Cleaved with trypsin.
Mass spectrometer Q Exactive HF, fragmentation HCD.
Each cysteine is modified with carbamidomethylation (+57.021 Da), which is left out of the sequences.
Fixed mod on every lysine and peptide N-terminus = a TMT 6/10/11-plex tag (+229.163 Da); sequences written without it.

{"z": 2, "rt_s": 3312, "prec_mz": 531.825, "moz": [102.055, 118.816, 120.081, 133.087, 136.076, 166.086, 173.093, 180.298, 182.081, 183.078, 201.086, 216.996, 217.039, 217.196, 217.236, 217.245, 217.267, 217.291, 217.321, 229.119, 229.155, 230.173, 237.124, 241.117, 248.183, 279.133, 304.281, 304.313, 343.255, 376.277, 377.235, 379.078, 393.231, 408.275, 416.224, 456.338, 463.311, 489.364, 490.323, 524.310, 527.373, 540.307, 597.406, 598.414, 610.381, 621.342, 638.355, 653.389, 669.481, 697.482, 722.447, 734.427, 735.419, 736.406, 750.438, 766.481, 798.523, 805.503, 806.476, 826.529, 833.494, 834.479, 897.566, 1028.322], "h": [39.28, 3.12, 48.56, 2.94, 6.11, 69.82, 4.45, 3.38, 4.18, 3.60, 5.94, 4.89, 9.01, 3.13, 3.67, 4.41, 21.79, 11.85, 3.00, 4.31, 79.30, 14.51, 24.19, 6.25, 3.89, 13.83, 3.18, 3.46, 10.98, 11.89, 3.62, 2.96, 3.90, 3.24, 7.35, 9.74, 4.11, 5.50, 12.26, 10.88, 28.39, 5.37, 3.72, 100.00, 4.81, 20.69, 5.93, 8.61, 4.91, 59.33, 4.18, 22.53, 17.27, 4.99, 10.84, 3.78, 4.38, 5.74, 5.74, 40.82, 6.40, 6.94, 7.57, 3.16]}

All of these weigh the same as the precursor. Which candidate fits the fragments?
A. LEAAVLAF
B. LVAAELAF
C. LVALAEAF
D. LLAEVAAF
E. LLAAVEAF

LLAAVEAF, labeled E. Matched b and y ions: 5 for A, 5 for B, 6 for C, 7 for D and 9 for E.

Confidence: 99%
Assigned peaks: y1 = 166.086; y2 = 237.124; b1 = 343.255; b2 = 456.338; b3 = 527.373; b4 = 598.414; b5 = 697.482; b6 = 826.529; b7 = 897.566; int(EA-28) = 173.093; int(EA-18) = 183.078; int(EA) = 201.086; int(VE) = 229.119; Imm-E = 102.055; Imm-F = 120.081